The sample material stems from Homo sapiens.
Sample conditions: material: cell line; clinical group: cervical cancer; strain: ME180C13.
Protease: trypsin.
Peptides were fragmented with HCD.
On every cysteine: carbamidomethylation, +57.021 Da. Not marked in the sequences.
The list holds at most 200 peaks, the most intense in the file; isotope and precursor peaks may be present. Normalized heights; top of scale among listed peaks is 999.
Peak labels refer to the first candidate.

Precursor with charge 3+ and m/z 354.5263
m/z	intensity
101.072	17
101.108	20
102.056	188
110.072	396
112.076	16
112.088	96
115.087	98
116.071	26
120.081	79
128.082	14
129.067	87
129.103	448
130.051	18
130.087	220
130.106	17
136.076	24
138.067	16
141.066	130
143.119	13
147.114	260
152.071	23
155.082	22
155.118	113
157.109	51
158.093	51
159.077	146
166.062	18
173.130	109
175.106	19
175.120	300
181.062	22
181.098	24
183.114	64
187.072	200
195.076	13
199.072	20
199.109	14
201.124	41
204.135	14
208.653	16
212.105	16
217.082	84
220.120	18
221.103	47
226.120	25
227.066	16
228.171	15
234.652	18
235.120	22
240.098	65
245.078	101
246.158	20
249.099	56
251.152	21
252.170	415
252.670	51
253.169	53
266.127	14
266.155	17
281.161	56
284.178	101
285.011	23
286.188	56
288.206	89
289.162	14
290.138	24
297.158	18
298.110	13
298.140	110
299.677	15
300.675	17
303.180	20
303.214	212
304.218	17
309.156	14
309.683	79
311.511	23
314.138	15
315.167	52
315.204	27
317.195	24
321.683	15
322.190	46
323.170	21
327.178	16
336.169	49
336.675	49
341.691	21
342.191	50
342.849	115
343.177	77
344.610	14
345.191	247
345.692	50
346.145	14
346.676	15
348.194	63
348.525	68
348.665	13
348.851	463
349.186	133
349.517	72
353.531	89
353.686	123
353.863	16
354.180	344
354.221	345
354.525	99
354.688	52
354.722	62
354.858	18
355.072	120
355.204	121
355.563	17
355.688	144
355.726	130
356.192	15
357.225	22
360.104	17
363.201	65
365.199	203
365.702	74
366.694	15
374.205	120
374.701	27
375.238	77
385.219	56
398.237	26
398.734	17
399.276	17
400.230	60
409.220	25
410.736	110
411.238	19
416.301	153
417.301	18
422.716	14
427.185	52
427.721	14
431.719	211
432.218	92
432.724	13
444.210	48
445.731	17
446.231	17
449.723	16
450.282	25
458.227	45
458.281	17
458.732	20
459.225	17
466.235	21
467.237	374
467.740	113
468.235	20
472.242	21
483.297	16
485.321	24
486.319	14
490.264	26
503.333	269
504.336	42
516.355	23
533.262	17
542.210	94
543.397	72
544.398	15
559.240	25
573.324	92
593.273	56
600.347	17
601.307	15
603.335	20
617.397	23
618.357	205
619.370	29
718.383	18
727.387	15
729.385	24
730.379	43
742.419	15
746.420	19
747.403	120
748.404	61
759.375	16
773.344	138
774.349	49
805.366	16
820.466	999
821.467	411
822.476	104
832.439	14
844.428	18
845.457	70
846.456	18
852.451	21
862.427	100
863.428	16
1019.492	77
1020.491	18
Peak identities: 147.114 y1 +K; 303.214 y2 +R; 416.301 y3 +I; 208.653 y3^2+; 503.333 y4 +S; 252.170 y4^2+; 618.357 y5 +D; 309.683 y5^2+; 747.403 y6 +E; 374.205 y6^2+; 862.427 y7 +D; 431.719 y7^2+; 467.237 y8^2+ +A; 315.167 b3 +KAD; 444.210 b4 +E; 559.240 b5 +D; 458.227 b8^2+ +SIR; 129.103 y1-18; 130.087 y1-17; 286.188 y2-17; 399.276 y3-17; 485.321 y4-18; 600.347 y5-18; 300.675 y5-18^2+; 729.385 y6-18; 730.379 y6-17; 365.199 y6-18^2+; 844.428 y7-18; 422.716 y7-18^2+; 183.114 b2-17; 297.158 b3-18; 298.140 b3-17; 427.185 b4-17; 542.210 b5-17; 449.723 b8-17^2+; 101.108 a1; 348.525 precursor-18^3+; 348.851 precursor-17^3+; 354.525 precursor^3+; 357.225 int. SIR; 360.104 int. DED; 102.056 imm. E; 112.088 imm. R-17; 130.106 y1-18 isotope; 252.670 y4^2+ isotope; 304.218 y2 isotope; 349.186 precursor-17^3+ isotope; 349.517 precursor-17^3+ 2nd isotope; 354.858 precursor^3+ isotope; 365.702 y6-18^2+ isotope; 417.301 y3 isotope; 432.218 y7^2+ isotope; 432.724 y7^2+ 2nd isotope; 458.732 b8^2+ isotope; 467.740 y8^2+ isotope; 504.336 y4 isotope; 748.404 y6 isotope; 863.428 y7 isotope
Rank 1: KADEDSIRK
Match confidence: very high
Formula: C43H76N14O17
Calculated mass: 1060.5513 Da
Matched intensity: 40%
Source protein: Tumor protein 63 (TP63, Q9H3D4)
Protein positions: 353-361
Organism: Homo sapiens
Precursor neutral mass: 1060.557 Da
Order not fixed by the main ion series: none